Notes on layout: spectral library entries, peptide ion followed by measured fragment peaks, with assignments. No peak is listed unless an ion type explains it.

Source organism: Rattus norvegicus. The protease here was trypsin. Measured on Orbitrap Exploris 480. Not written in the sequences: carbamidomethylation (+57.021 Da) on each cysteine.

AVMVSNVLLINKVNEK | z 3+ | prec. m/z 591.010
129.10 24 y1-H2O
143.12 100 a2
147.11 10 y1
171.11 40 b2
202.08 18 internal SN
203.12 35 internal VM-CO
231.12 13 internal VM
301.15 24 internal VSN
390.20 9 y3
414.23 8 y7-NH3(2+)
489.27 6 y4
527.32 5 y9-NH3(2+)
617.36 5 y5
731.41 16 y6
844.49 24 y7
957.57 26 y8
1070.66 32 y9
1169.73 6 y10
1283.78 5 y11
1370.80 21 y12
1469.87 7 y13
1600.91 7 y14
Estimated confidence: 99%

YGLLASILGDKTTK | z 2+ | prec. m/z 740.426
129.10 30 y1-H2O
136.08 100 immonium Y
147.11 16 y1
221.09 21 b2
334.18 33 b3
477.30 10 y4
649.35 21 y6
762.44 22 y7
875.52 11 y8
962.56 35 y9
1033.59 43 y10
1146.67 13 y11
Estimated confidence: 99%

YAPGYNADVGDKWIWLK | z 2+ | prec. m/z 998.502
129.10 28 y1-H2O
136.08 34 immonium Y
147.11 24 y1
155.08 27 internal PG
159.09 16 immonium W
207.11 40 a2
235.11 21 b2
260.20 27 y2
272.18 11 internal WI-CO
300.17 12 internal WI
318.14 19 internal PGY
432.19 18 internal PGYN
446.28 43 y3
503.22 17 internal PGYNA
559.36 13 y4
618.25 30 internal PGYNAD
745.44 9 y5
832.92 10 y14(2+)
872.94 16 y15-NH3(2+)
873.54 13 y6
881.45 100 y15(2+)
1045.58 29 y8
1144.65 21 y9
1259.68 23 y10
1330.72 17 y11
1444.76 18 y12
1761.90 10 y15
Estimated confidence: 99%